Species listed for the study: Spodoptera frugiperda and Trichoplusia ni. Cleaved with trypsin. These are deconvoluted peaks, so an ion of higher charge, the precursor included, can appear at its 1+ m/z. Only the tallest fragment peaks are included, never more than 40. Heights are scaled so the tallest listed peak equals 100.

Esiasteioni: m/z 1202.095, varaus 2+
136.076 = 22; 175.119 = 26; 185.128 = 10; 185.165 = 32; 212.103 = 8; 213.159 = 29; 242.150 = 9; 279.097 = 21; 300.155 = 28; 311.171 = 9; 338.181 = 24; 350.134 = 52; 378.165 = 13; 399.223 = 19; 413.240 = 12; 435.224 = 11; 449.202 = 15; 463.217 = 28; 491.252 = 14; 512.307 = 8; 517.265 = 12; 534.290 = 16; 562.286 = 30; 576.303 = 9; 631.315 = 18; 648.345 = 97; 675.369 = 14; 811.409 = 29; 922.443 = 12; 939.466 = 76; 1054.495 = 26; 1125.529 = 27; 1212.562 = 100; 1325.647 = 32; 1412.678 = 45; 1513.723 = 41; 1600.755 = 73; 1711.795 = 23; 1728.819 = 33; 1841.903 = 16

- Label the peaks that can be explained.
  immonium Y at 136.08, y1 at 175.12, internal-AL at 185.13, a2 at 185.17, internal-PN at 212.10, b2 at 213.16, internal-LQ at 242.15, internal-YD at 279.10, internal-DAL at 300.16, internal-PNV at 311.17, y2 at 338.18, internal-YDA at 350.13, internal-VYD at 378.17, internal-VYDA at 449.20, internal-YDAL at 463.22, b4 at 491.25, a5 at 534.29, b5 at 562.29, y5-NH3 at 631.32, y5 at 648.35, b6 at 675.37, y6 at 811.41, y7-NH3 at 922.44, y7 at 939.47, y8 at 1054.50, y9 at 1125.53, y10 at 1212.56, y11 at 1325.65, y12 at 1412.68, y13 at 1513.72, y14 at 1600.76, y15-NH3 at 1711.80, y15 at 1728.82, y16 at 1841.90

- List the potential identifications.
  LVYDALQSTSISADQYPNVYR (near certain, 99%)

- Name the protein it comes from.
  Ankyrin repeat and LEM domain-containing protein 2 (LOC118271087, A0A9R0D713, Spodoptera frugiperda), residues 869 to 889.

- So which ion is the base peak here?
  Peak m/z 1212.562 -> y10: the last 10 residues (SADQYPNVYR), charge 1+.